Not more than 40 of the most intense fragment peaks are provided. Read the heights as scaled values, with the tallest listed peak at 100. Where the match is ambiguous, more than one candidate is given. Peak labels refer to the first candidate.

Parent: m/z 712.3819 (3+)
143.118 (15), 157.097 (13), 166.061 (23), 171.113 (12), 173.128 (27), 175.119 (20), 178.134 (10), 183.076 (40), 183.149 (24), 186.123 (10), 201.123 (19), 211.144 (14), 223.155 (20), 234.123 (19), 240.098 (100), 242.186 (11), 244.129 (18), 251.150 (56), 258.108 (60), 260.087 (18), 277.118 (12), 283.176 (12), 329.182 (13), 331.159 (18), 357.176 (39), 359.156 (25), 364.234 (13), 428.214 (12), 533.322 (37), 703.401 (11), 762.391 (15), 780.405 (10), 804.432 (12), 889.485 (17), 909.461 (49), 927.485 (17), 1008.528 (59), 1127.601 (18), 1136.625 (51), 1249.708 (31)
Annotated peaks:
* 780.405 = y6
* 927.485 = y7 +F
* 1127.601 = y9 +SL
* 909.461 = b9
* 1008.528 = b10 +V
* 201.123 = y2-NH3
Proposed peptide: NGPSEPILTVSLFGRWYAK 0.60; else other 0.40
Measured neutral mass: 2134.124 Da

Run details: Sample source (organism): Equus caballus. The protease used was trypsin. The technique used to fragment the peptides was HCD.